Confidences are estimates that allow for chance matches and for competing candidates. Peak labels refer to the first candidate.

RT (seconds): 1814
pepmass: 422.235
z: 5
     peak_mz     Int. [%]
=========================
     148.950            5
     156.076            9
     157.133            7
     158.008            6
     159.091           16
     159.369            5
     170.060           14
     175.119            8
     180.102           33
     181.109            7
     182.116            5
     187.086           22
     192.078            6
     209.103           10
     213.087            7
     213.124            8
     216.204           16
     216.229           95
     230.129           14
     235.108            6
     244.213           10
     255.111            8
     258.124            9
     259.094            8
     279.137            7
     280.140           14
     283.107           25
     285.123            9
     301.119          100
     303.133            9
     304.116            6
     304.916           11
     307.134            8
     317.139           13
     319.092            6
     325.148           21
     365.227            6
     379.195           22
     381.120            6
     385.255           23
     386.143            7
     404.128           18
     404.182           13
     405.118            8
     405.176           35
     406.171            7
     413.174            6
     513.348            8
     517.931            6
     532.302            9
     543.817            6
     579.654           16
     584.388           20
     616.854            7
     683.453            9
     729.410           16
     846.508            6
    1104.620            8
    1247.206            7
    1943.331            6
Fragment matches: 175.119 -> y1; 385.255 -> y3; 513.348 -> y4; 584.388 -> y5; 683.453 -> y6; 616.854 -> y10²⁺; 729.410 -> y12²⁺; 579.654 -> y15³⁺; 258.124 -> b2; 230.129 -> a2; 280.140 -> internal-AAH; 159.091 -> imm W
Interpretation: AWIAAHPQKEEYVAKPLR, 99%
Modifications: none | Calculated monoisotopic mass: 2106.1374 Da | Share of listed intensity explained: 19% | Cleavages seen: 9 of 17 | Measured neutral mass: 2106.139 Da | Residues whose order the peaks leave open: A1-W2, A4-H6, P7-Q8, K9-Y12, P16-L17

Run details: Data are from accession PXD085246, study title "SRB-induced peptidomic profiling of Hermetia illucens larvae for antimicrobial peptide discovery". The sample was taken from Hermetia illucens. The sample: material: whole larvae; time: fifth-instar larvae, 24 h after challenge; treatment: untreated control; extract: 8 M urea lysate, ultrafiltration filtrate (peptides). Data were acquired on peptides that had not been treated with a protease. Fragmentation: HCD; instrument: Q Exactive HF-X.